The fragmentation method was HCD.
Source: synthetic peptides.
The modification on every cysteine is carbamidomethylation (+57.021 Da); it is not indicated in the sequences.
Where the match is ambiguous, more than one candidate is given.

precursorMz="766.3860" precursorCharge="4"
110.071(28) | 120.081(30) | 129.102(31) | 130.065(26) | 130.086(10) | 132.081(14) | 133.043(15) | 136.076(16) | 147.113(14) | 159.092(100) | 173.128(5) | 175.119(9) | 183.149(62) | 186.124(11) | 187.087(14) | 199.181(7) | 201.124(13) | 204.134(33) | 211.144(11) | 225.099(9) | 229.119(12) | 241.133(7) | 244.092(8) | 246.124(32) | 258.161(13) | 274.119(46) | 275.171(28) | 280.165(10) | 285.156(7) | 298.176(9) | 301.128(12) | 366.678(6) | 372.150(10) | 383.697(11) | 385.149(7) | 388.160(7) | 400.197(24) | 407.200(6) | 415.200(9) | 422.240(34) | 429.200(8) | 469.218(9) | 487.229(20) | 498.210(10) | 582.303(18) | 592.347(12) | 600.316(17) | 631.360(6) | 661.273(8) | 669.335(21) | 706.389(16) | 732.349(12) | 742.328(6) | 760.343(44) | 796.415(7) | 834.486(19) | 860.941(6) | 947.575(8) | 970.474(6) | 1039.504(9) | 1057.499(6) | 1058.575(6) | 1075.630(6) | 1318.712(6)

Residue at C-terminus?
Lysine, i.e. K.

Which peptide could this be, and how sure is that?
VYHSLCPISWVESWNEQIKNGIFAGK
Chance of being right: 99%

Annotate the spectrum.
147.113 -> y1, 204.134 -> y2, 275.171 -> y3, 422.240 -> y4, 592.347 -> y6, 706.389 -> y7, 834.486 -> y8, 947.575 -> y9, 1075.630 -> y10, 1318.712 -> y12, 796.415 -> y14++, 860.941 -> y15++, 669.335 -> y17+++, 400.197 -> b3, 487.229 -> b4, 600.316 -> b5, 760.343 -> b6, 429.200 -> b7++, 970.474 -> b8, 129.102 -> y1-H2O, 130.086 -> y1-NH3, 186.124 -> y2-H2O, 469.218 -> b4-H2O, 582.303 -> b5-H2O, 742.328 -> b6-H2O, 1039.504 -> b9-H2O, 732.349 -> a6, 173.128 -> internal-SL-CO, 183.149 -> internal-PI-CO, 201.124 -> internal-SL, 211.144 -> internal-PI, 225.099 -> internal-HS, 229.119 -> internal-VE, 244.092 -> internal-NE, 246.124 -> internal-SW-CO, 274.119 -> internal-SW, 280.165 -> internal-PIS-H2O, 285.156 -> internal-NGI, 298.176 -> internal-PIS, 301.128 -> internal-YH, 372.150 -> internal-NEQ, 388.160 -> internal-YHS, 415.200 -> internal-WVE, 498.210 -> internal-HSLC, 110.071 -> imm H, 120.081 -> imm F, 133.043 -> imm C(cam), 136.076 -> imm Y, 159.092 -> imm W

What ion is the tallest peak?
m/z 159.092 is identified as imm W, representing the immonium ion of tryptophan.

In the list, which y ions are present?
y1, y2, y3, y4, y6, y7, y8, y9, y10, y12, y14, y15 and y17.

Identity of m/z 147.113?
That peak, m/z 147.113, is y1: the last residue (K), charge 1+.